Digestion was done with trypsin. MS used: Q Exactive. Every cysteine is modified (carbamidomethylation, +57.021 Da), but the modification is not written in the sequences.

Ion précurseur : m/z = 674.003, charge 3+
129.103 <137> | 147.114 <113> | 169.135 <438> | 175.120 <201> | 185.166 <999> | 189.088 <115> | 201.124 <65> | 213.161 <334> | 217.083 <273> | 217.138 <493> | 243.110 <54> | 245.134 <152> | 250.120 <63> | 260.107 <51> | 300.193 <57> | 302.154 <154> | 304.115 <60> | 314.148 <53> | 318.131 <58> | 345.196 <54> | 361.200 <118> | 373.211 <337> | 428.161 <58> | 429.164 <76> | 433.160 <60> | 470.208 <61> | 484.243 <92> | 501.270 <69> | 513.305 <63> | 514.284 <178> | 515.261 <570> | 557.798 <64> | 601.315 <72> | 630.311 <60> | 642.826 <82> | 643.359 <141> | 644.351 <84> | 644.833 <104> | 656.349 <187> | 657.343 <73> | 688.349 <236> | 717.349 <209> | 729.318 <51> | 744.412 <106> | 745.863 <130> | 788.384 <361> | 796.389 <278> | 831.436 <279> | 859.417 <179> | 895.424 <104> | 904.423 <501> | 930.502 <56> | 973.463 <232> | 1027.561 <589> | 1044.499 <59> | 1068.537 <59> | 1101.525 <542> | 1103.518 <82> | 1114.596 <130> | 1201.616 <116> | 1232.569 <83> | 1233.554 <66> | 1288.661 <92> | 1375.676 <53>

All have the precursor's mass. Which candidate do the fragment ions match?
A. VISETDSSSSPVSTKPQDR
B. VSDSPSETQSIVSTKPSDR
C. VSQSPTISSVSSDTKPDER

Best fit: A
Totals of matched b and y ions: 21 for A, 1 for B and 1 for C.

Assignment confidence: 99%
Assignments: 175.120: y(1) | 185.166: a(2) | 189.088: internal ST | 201.124: internal IS | 213.161: b(2) | 217.083: internal SE | 300.193: b(3) | 304.115: internal TDS | 318.131: internal SET | 433.160: internal SETD | 513.305: internal PVSTK | 514.284: y(9)++ | 515.261: y(4) | 557.798: y(10)++ | 601.315: y(11)++ | 643.359: y(5) | 644.833: y(12)++ | 688.349: y(13)++ | 744.412: y(6) | 745.863: y(14)++ | 796.389: y(15)++ | 831.436: y(7) | 895.424: y(17)-H2O++ | 904.423: y(17)++ | 930.502: y(8) | 1027.561: y(9) | 1114.596: y(10) | 1201.616: y(11) | 1288.661: y(12) | 1375.676: y(13)